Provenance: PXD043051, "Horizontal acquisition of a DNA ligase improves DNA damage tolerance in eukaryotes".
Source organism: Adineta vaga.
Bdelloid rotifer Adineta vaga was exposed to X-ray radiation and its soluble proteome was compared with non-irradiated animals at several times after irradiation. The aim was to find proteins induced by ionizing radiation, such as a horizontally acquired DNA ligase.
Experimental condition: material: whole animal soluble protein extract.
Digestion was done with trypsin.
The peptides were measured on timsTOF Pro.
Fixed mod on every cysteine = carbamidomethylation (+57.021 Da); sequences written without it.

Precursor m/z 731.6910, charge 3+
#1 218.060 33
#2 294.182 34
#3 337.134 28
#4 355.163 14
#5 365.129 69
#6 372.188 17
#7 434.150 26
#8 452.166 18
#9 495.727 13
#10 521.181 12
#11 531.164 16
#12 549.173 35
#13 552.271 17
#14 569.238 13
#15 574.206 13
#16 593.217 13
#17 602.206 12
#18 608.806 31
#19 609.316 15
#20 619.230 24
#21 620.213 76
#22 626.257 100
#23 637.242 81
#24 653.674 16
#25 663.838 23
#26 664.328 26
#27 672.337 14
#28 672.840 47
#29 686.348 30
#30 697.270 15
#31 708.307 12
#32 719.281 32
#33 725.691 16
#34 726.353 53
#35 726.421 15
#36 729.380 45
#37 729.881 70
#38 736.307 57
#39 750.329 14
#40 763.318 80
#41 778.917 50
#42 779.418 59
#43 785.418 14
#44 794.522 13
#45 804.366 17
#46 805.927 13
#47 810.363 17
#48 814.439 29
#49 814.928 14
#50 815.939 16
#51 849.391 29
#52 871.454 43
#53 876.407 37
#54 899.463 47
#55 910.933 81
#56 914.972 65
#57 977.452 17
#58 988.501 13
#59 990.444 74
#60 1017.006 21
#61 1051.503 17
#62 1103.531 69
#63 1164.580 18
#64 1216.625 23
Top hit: CGFSNAVLQILNLHGCDFK
Match probability: 0.99
Theoretical neutral mass: 2192.0507 Da | Explained intensity: 75% | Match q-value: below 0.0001
Annotation:
#1 218.060 33 [b2]
#2 294.182 34 [y2]
#3 337.134 28 [a3]
#4 355.163 14 [none]
#5 365.129 69 [b3]
#6 372.188 17 [int SNAV]
#7 434.150 26 [b4-H2O]
#8 452.166 18 [b4]
#9 495.727 13 [y8²⁺]
#10 521.181 12 [none]
#11 531.164 16 [none]
#12 549.173 35 [b5-NH3]
#13 552.271 17 [y9²⁺]
#14 569.238 13 [y4]
#15 574.206 13 [none]
#16 593.217 13 [none]
#17 602.206 12 [none]
#18 608.806 31 [y10²⁺]
#19 609.316 15 [none]
#20 619.230 24 [b6-H2O]
#21 620.213 76 [b6-NH3]
#22 626.257 100 [y5]
#23 637.242 81 [b6]
#24 653.674 16 [none]
#25 663.838 23 [y11-H2O²⁺]
#26 664.328 26 [y11-NH3²⁺]
#27 672.337 14 [none]
#28 672.840 47 [y11²⁺]
#29 686.348 30 [none]
#30 697.270 15 [none]
#31 708.307 12 [none]
#32 719.281 32 [b7-NH3]
#33 725.691 16 [precursor-H2O³⁺]
#34 726.353 53 [none]
#35 726.421 15 [none]
#36 729.380 45 [y12²⁺]
#37 729.881 70 [y12²⁺ 13C]
#38 736.307 57 [b7]
#39 750.329 14 [none]
#40 763.318 80 [y6]
#41 778.917 50 [y13²⁺]
#42 779.418 59 [y13²⁺ 13C]
#43 785.418 14 [none]
#44 794.522 13 [none]
#45 804.366 17 [none]
#46 805.927 13 [y14-NH3²⁺]
#47 810.363 17 [none]
#48 814.439 29 [y14²⁺]
#49 814.928 14 [none]
#50 815.939 16 [none]
#51 849.391 29 [b8]
#52 871.454 43 [y15²⁺]
#53 876.407 37 [y7]
#54 899.463 47 [none]
#55 910.933 81 [none]
#56 914.972 65 [y16²⁺]
#57 977.452 17 [b9]
#58 988.501 13 [y17²⁺]
#59 990.444 74 [y8]
#60 1017.006 21 [y18²⁺]
#61 1051.503 17 [none]
#62 1103.531 69 [y9]
#63 1164.580 18 [none]
#64 1216.625 23 [y10]